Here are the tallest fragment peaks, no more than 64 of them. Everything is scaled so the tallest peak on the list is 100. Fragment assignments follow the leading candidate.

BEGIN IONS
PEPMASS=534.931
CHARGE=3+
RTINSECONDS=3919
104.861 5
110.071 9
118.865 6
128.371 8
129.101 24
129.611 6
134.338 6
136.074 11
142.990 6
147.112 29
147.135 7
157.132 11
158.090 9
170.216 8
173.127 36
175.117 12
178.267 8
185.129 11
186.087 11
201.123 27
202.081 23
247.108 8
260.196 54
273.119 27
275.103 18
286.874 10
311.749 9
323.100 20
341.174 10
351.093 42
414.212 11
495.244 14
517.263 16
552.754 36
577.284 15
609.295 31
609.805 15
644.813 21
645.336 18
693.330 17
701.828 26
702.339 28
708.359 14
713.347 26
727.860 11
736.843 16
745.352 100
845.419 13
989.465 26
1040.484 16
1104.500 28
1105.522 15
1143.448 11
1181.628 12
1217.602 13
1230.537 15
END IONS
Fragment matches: 745.35 -> y14^2, 260.20 -> y2, 173.13 -> a2, 552.75 -> y10^2, 609.30 -> y11^2, 147.11 -> y1, 1104.50 -> y10, 201.12 -> b2, 273.12 -> int(SNA), 713.35 -> y14-CH4SO^2, 701.83 -> y13^2, 989.47 -> y9, 129.10 -> y1-H2O, 202.08 -> int(SN), 644.81 -> y12^2, 693.33 -> y13-NH3^2, 736.84 -> y14-NH3^2, 708.36 -> y6, 495.24 -> y9^2, 845.42 -> y7, 1217.60 -> y11, 157.13 -> int(AL-CO), 414.21 -> y7-H2O^2, 186.09 -> int(NA), 185.13 -> int(AL), 110.07 -> Imm-H
Interpretation: ISNALDGSHSVM(ox)DLK
ID confidence: 99%
Also possible: none in contention
Formula: C66H111N19O25S; Explained intensity: 63%; Cleavages seen: 10 of 14

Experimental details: Conditions of this sample: organism: Saccharomyces cerevisiae. Cleaved with trypsin. Acquired with HCD fragmentation.